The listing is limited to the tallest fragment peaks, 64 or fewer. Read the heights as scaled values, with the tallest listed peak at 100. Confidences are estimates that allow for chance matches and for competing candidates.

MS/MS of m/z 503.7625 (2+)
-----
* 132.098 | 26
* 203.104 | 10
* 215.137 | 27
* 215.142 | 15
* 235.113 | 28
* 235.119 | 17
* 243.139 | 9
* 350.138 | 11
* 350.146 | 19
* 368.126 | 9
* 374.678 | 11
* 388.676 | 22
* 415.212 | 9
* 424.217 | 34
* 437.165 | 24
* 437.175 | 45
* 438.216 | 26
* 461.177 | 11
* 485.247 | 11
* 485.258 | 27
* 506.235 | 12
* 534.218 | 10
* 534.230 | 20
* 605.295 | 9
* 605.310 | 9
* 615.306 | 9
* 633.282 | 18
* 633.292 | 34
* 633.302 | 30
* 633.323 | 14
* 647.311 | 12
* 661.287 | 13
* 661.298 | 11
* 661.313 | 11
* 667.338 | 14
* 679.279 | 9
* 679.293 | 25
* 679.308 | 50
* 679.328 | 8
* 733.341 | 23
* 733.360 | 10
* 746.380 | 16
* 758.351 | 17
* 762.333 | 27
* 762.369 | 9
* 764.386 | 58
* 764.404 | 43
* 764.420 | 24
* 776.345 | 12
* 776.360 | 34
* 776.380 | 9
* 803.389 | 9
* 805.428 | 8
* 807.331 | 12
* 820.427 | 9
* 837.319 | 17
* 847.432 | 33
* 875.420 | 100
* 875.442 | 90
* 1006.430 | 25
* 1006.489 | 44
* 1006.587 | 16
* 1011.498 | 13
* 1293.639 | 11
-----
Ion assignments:
- 215.137: a2
- 350.146: internal-PHD
- 388.676: b7^2+
- 437.175: internal-PHDS
- 438.216: b8^2+
- 534.230: internal-PHDSP
- 633.292: internal-PHDSPV
- 661.298: b6-H2O
- 667.338: y6
- 679.308: b6
- 746.380: y7-H2O
- 758.351: b7-H2O
- 764.386: y7
- 776.360: b7
- 847.432: a8
- 875.420: b8
Likeliest peptide: LEPHDSPVL (high, 99%)
Formula: C45H71N11O15
Calculated monoisotopic mass: 1005.5131 Da
Bond coverage: 5 of 8
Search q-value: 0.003
From protein: Transmembrane channel-like protein 6 (TMC6, Q7Z403)
Species: Homo sapiens
Stretches of unproven order: L1-E2, H4-S6

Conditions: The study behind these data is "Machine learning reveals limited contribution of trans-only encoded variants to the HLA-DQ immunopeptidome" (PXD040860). This one is from Homo sapiens. Recorded for this sample: run type: fraction series; strain: IHW09084; material: HLA-homozygous B lymphoblastoid cells; medium: RPMI with 15% fetal bovine serum and sodium pyruvate; extract: HLA-DQ-bound peptides (SPVL3 antibody affinity eluate); fraction: RP-HPLC fraction 18. No protease digestion was performed before the peptides were measured. Measured on TripleTOF 5600.